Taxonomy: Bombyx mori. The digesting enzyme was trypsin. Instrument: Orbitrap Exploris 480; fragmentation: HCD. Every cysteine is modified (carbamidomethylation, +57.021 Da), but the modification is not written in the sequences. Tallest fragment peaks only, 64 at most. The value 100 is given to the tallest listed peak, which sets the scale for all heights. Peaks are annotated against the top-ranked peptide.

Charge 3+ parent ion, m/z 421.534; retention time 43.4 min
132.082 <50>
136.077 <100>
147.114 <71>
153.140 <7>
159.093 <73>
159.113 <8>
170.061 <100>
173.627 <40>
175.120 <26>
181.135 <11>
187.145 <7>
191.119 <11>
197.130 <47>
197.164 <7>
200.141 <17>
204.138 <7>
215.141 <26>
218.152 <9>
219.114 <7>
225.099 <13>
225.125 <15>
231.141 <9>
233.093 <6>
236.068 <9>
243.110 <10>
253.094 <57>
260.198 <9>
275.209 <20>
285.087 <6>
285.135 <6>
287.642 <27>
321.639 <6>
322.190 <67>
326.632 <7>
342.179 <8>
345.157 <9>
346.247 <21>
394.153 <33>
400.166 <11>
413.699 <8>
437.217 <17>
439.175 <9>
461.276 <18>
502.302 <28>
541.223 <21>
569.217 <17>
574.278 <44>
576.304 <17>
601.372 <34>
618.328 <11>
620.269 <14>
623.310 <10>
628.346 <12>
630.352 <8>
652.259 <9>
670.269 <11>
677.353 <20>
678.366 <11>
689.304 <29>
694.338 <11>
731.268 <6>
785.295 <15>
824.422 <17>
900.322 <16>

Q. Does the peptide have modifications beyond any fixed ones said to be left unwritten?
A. None.

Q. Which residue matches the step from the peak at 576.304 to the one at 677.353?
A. The spacing comes out at 101.049. That corresponds to threonine (T), residue mass 101.048.

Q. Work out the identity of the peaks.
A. [(147.114, "y1"), (275.209, "y2"), (346.247, "y3"), (173.627, "y3^2"), (461.276, "y4"), (231.141, "y4^2"), (576.304, "y5"), (677.353, "y6"), (824.422, "y7"), (439.175, "b3"), (400.166, "internal DHF"), (159.093, "Imm-W")]

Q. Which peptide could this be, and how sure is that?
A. WDHFTDDAKK
Match confidence: 99%

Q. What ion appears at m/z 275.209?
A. The ion at m/z 275.209 is y2, corresponding to the last 2 residues (KK), charge 1+.

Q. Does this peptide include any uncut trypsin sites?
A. 1, C-terminal to K9.